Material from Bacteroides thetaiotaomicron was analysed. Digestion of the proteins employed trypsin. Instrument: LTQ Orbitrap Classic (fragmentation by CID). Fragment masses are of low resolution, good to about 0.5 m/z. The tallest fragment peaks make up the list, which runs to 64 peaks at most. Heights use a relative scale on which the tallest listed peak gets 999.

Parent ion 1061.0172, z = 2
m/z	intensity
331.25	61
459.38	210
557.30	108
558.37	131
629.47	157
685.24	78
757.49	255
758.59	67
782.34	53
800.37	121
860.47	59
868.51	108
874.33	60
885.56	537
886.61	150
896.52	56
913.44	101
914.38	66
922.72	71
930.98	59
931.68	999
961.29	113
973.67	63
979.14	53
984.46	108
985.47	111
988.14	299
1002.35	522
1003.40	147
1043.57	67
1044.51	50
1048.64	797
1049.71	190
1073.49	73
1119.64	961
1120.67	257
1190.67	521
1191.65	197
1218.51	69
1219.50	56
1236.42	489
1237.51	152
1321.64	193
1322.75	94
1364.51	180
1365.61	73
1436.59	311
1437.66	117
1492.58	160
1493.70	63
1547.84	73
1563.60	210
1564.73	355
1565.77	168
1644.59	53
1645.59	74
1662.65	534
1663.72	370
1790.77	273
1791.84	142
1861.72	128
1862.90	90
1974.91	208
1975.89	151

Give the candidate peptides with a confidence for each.
AEEQVQDMAAYQQAVQALK
Posterior probability: 99%

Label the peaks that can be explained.
331.25 -> y3 +ALK, 459.38 -> y4 +Q, 558.37 -> y5 +V, 629.47 -> y6 +A, 757.49 -> y7 +Q, 885.56 -> y8 +Q, 1048.64 -> y9 +Y, 1119.64 -> y10 +A, 1190.67 -> y11 +A, 1321.64 -> y12 +M, 1436.59 -> y13 +D, 1564.73 -> y14 +Q, 896.52 -> y16²⁺ +QV, 961.29 -> y17²⁺ +E, 557.30 -> b5, 685.24 -> b6 +Q, 800.37 -> b7 +D, 1002.35 -> b9 +MA, 1073.49 -> b10 +A, 1236.42 -> b11 +Y, 1364.51 -> b12 +Q, 1492.58 -> b13 +Q, 1563.60 -> b14 +A, 1662.65 -> b15 +V, 1790.77 -> b16 +Q, 1861.72 -> b17 +A, 1974.91 -> b18 +L, 868.51 -> y8-NH3, 1547.84 -> y14-NH3, 782.34 -> b7-H2O, 913.44 -> b8-H2O, 984.46 -> b9-H2O, 985.47 -> b9-NH3, 1218.51 -> b11-H2O, 1644.59 -> b15-H2O, 1645.59 -> b15-NH3, 758.59 -> y7 iso1, 886.61 -> y8 iso1, 1003.40 -> b9 iso1, 1049.71 -> y9 iso1, 1120.67 -> y10 iso1, 1191.65 -> y11 iso1, 1237.51 -> b11 iso1, 1322.75 -> y12 iso1, 1365.61 -> b12 iso1, 1437.66 -> y13 iso1, 1493.70 -> b13 iso1, 1565.77 -> y14 iso1, 1862.90 -> b17 iso1, 1975.89 -> b18 iso1

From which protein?
DUF4251 domain-containing protein (BatF92_14120, A0A0P0FC02), residues 46 to 64.

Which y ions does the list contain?
y3, y4, y5, y6, y7, y8, y9, y10, y11, y12, y13, y14, y16 and y17.